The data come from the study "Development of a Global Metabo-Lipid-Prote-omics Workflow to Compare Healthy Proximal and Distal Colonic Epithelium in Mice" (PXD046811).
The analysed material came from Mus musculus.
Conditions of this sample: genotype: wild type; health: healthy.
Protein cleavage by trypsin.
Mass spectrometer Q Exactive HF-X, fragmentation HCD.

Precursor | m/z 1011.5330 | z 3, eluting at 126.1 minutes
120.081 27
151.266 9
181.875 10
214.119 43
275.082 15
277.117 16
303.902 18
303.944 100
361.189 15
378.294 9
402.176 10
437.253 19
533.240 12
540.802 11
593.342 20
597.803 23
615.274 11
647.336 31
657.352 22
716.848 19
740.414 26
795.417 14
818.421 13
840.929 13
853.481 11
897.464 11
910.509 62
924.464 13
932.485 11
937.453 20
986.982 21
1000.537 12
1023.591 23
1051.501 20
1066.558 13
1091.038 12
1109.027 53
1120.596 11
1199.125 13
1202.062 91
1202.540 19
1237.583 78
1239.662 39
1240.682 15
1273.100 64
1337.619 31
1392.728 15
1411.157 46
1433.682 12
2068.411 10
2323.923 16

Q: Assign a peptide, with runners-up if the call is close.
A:
  NC(cam)LLRPGSPAQVVQC(cam)ISELGIFGVYVR: firm, 99%

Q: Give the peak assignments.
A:
437.253  y3
593.342  y5
740.414  y6
853.481  y7
910.509  y8
1023.591  y9
1239.662  y11
275.082  b2
657.352  b5
1066.558  b10
597.803  b11^2
647.336  b12^2
1392.728  b13
840.929  b15^2
897.464  b16^2
120.081  F immonium